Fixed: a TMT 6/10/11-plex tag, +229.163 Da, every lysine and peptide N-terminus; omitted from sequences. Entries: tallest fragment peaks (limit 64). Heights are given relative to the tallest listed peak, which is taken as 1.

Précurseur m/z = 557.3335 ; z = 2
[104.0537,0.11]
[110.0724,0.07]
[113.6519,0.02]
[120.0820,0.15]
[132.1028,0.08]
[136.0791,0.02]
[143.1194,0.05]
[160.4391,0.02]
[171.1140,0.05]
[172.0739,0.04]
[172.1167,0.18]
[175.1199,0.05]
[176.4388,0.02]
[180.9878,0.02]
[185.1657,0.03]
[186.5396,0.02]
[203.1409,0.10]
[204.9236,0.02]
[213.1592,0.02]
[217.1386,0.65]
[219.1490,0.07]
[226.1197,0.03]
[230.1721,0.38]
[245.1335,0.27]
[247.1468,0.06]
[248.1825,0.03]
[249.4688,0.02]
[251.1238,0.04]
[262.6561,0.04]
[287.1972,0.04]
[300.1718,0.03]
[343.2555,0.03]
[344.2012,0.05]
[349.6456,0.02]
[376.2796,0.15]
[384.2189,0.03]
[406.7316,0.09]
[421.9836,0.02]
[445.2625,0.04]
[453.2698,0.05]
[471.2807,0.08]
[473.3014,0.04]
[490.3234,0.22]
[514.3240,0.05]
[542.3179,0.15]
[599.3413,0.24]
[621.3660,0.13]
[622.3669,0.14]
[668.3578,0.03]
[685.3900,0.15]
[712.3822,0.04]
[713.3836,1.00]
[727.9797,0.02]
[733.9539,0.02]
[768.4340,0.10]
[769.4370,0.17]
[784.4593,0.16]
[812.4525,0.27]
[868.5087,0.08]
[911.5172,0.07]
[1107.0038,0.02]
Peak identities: 713.38 b6, 230.17 whole tag, 812.45 b7, 599.34 b5, 784.46 a7, 542.32 b4, 685.39 a6, 203.14 y2, 132.10 y1, 471.28 b3, 911.52 b8, 514.32 a4, 453.27 b3-18, 287.20 b1
Sequence: GPSAGNVVAL 99%
PTMs: only the fixed ones
Mass error: +11.8 ppm
Explained intensity: 44%
Bond coverage: 8 of 9
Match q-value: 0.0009
Order not shown by the fragments: P2-S3

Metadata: A single TMT-labelled proteomics run of an Erwinia sample, apparently testing acquisition settings (Top10 HCD, isolation width 2, stepped collision energy 45, 60 min gradient). Proteins were digested with trypsin. Fragmented by HCD.